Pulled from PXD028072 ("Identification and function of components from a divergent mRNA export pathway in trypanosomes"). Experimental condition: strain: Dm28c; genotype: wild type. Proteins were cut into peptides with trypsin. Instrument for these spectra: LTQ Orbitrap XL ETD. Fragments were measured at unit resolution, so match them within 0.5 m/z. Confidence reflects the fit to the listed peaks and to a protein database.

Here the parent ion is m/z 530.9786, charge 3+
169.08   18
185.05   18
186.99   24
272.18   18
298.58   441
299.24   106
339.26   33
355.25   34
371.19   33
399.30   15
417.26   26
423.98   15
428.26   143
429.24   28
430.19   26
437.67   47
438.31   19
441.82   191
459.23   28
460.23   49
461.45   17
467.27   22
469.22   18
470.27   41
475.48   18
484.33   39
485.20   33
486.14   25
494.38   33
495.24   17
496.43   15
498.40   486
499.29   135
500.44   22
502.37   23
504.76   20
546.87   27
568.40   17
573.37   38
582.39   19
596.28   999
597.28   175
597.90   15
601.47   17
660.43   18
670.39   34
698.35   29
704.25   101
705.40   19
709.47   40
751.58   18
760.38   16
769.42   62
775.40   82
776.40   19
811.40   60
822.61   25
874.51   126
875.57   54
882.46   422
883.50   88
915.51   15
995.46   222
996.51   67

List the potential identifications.
ALDGAELVLIPAGVPR - very high

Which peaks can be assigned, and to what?
596.28 -> y6+; 498.40 -> b10++; 298.58 -> y6++; 882.46 -> b9+; 995.46 -> b10+; 441.82 -> b9++; 597.28 -> y6+ iso1; 428.26 -> y4+ or b5+; 499.29 -> y5+; 704.25 -> y14++; 883.50 -> b9+ iso1; 996.51 -> b10+ iso1; 769.42 -> b8+; 709.47 -> y7+; 670.39 -> b7+; 355.25 -> y7++; 339.26 -> b4-H2O+; 371.19 -> y3+; 546.87 -> b11++; 822.61 -> y8+; 500.44 -> y5+ iso1

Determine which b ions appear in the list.
b7, b8, b9, b10 and b11.

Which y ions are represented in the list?
y3, y5, y6, y7, y8 and y14.